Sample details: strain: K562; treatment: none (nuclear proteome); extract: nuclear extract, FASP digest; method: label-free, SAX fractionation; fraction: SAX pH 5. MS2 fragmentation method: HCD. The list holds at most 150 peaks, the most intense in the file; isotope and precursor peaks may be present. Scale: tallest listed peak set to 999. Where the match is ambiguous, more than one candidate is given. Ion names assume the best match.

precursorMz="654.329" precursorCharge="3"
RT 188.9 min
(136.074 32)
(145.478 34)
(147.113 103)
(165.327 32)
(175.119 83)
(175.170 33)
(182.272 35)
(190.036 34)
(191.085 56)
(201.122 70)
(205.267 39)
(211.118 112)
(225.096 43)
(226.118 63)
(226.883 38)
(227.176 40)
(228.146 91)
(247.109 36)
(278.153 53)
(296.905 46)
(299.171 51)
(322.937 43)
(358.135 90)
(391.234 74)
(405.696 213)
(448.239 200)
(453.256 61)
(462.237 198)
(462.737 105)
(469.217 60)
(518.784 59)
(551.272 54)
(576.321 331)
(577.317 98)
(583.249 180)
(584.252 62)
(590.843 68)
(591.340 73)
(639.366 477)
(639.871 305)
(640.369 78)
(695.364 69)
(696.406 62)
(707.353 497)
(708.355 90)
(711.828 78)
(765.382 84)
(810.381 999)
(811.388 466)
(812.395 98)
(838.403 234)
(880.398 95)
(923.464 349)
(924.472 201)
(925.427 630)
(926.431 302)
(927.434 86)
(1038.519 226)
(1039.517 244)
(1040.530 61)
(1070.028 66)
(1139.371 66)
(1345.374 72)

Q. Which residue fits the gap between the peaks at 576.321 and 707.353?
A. Measured gap 131.032 versus residue mass 131.040: a match to methionine (M).

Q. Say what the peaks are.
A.
147.113	y1 +K
278.153	y2 +M
391.234	y3 +L
576.321	y5 +GQ
707.353	y6 +M
838.403	y7 +M
925.427	y8 +S
1038.519	y9 +L
228.146	b2 +AR
453.256	b4 +PQ
695.364	b7 +GGQ
810.381	b8 +D
405.696	b8++
923.464	b9 +I
462.237	b9++
518.784	b10++ +L
211.118	b2-NH3
201.122	LS internal
226.118	PQ internal
227.176	IL internal
299.171	GQL internal
358.135	GGQD internal
583.249	PQGGQD internal
462.737	b9++ M+1
584.252	PQGGQD internal M+1
708.355	y6 M+1
811.388	b8 M+1
812.395	b8 M+2
924.472	b9 M+1
926.431	y8 M+1
927.434	y8 M+2
1039.517	y9 M+1
1040.530	y9 M+2

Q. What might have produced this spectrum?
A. ARPQGGQDILSMMGQLMK
Reliability: almost certain
Runners-up: none

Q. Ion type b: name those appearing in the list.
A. b2, b4, b7, b8, b9 and b10.

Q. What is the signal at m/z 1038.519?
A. The signal at m/z 1038.519 is annotated y9: the last 9 residues (LSMMGQLMK), charge 1+.